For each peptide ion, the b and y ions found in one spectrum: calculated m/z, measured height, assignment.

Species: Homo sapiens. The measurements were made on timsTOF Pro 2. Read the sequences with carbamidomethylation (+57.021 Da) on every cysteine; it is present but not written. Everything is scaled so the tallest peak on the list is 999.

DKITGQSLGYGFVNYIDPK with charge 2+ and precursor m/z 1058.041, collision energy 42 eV
244.166 802 y2
635.340 151 y5
730.373 681 b7
749.383 484 y6
843.457 439 b8
900.479 999 b9
1052.541 651 y9
1063.542 575 b10
1215.604 605 y10
1472.742 863 y13

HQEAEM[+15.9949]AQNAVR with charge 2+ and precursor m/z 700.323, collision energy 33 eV
266.125 520 b2
345.224 999 y3
395.167 633 b3
466.204 718 b4
587.326 774 y5
595.247 310 b5
1134.521 915 y10

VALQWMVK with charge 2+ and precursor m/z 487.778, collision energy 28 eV
246.181 317 y2
563.301 870 y4
598.335 156 b5
691.360 398 y5
729.375 344 b6
804.444 999 y6
875.481 961 y7